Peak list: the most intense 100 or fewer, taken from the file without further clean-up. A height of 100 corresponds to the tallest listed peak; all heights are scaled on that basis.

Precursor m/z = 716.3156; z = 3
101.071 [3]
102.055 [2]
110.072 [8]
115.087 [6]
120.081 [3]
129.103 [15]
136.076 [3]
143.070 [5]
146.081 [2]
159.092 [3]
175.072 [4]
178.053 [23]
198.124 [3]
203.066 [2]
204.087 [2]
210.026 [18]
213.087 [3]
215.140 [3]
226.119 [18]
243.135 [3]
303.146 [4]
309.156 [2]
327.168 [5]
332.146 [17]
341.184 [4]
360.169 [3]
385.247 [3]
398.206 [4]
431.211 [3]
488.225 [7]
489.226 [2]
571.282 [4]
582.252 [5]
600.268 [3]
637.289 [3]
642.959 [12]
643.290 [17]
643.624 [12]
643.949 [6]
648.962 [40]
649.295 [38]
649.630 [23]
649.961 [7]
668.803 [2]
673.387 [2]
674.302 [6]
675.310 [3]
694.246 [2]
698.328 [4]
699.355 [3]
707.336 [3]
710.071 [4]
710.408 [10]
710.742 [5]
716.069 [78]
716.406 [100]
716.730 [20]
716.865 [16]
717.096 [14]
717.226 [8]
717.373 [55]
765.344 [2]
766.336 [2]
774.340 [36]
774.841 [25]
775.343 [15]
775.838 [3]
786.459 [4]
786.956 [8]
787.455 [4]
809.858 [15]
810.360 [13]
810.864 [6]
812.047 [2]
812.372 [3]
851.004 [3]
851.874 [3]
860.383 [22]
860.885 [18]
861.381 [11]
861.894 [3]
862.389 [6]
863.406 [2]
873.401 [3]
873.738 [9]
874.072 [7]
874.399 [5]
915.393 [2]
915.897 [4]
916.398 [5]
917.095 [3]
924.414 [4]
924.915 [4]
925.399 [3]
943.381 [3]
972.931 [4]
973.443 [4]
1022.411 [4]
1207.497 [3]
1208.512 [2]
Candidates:
* DSPQTAPDKGQC(cam)STWGAGHF (confidence 0.99)
Modified residues: carbamidomethylation on C12 | Formula: C91H131N27O32S | Precursor error: +3.5 ppm | Explained intensity: 41% | Bond coverage: 13 of 19 | Protein: Mucin-6 (MUC6, Q6W4X9) | Protein positions: 34-53 | Neutral mass: 2145.925 Da | Residues whose order the peaks leave open: D1-S2, P7-K9, G10-Q11, S13-T14, H19-F20
Matched peaks:
  303.146 y2
  360.169 y3
  431.211 y4
  488.225 y5
  674.302 y6
  1022.411 y9
  1207.497 y11
  774.340 y14^2
  809.858 y15^2
  860.383 y16^2
  924.414 y17^2
  972.931 y18^2
  648.962 y18^3
  203.066 b2
  600.268 b6
  643.290 b12^2
  765.344 y14-H2O^2
  851.874 y16-NH3^2
  915.393 y17-H2O^2
  915.897 y17-NH3^2
  582.252 b6-H2O
  175.072 a2
  309.156 int PQT-H2O
  327.168 int PQT
  341.184 int PDK
  398.206 int PQTA
  101.071 immonium Q
  110.072 immonium H
  120.081 immonium F
  159.092 immonium W
  489.226 y5+i
  649.295 y18^3+i
  649.630 y18^3+2i
  649.961 y18^3+3i
  675.310 y6+i
  774.841 y14^2+i
  775.343 y14^2+2i
  775.838 y14^2+3i
  810.360 y15^2+i
  810.864 y15^2+2i
  860.885 y16^2+i
  861.381 y16^2+2i
  916.398 y17-NH3^2+i
  924.915 y17^2+i

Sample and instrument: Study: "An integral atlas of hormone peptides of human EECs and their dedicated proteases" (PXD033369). The origin of the sample is Homo sapiens. Sample conditions: genotype: wild type. The experiment did not involve protease digestion of the sample. What were the spectra measured on? Orbitrap Exploris 480.